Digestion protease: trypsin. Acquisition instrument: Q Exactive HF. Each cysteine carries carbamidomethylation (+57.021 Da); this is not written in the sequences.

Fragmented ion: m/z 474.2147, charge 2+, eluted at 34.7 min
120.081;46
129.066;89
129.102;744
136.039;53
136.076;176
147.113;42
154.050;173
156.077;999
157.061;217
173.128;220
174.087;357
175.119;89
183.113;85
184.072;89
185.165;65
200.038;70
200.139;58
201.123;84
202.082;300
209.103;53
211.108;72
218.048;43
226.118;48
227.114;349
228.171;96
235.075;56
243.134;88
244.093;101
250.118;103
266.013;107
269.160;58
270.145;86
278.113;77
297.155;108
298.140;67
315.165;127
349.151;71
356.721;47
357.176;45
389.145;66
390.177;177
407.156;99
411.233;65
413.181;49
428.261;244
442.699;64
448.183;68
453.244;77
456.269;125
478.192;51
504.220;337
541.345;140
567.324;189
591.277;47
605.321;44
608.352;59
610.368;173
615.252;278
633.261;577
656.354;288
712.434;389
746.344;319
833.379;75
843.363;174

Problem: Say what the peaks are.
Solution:
156.077: y1+ +H
227.114: y2+ +A
390.177: y3+ +Y
504.220: y4+ +N
633.261: y5+ +E
746.344: y6+ +L
833.379: y7+ +S
202.082: b2+ +NS
315.165: b3+ +L
209.103: y2-H2O+
615.252: y5-H2O+
184.072: b2-H2O+
297.155: b3-H2O+
298.140: b3-NH3+
174.087: a2+
173.128: int(SL-CO)
183.113: int(SL-H2O)
201.123: int(SL)
243.134: int(LE)
244.093: int(EN)
250.118: int(NY-CO)
278.113: int(NY)
349.151: int(NYA)
357.176: int(LEN)
389.145: int(ENY-H2O)
407.156: int(ENY)
478.192: int(ENYA)
136.076: immonium Y

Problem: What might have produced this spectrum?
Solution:
#1 NSLENYAH (99%)

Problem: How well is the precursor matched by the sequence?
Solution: The m/z calculates to 474.2145, so the error is +0.4 ppm.

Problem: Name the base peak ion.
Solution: That's y1+ at m/z 156.077, in other words the last residue (H), charge 1+.